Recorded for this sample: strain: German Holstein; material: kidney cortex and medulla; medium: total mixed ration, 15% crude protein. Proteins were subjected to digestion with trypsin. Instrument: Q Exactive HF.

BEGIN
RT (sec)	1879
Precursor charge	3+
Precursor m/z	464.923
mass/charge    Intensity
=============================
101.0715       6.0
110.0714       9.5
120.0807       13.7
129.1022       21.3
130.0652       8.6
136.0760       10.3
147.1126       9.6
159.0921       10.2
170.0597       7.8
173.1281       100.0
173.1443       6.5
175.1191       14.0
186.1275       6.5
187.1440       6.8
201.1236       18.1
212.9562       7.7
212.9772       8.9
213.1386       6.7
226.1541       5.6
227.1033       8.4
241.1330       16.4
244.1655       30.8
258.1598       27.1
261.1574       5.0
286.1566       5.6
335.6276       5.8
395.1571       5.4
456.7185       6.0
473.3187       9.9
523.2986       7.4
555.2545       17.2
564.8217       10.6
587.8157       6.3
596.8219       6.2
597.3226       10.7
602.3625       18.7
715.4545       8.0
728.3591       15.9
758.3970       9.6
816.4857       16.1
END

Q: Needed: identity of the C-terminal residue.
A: The residue is arginine (R).

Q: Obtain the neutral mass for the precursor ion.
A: Applying (m/z − 1.00728) × 3 yields 1391.747 Da.

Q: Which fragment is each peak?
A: {"Imm-Q": 101.0715, "a2": 173.1281, "y1": 175.1191, "b2": 201.1236, "y4": 473.3187, "y9 2+": 523.2986, "y10-CH4SO 2+": 564.8217, "y10-H2O 2+": 587.8157, "y10 2+": 596.8219, "y5": 602.3625}

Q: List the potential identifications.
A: SLM[Oxidation]TQTLEAVKR (firm)

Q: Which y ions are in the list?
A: y1, y4, y5, y9 and y10.

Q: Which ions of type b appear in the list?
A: b2.

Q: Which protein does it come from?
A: Small ribosomal subunit protein uS7m (MRPS7, Q3T040), residues 109 to 120.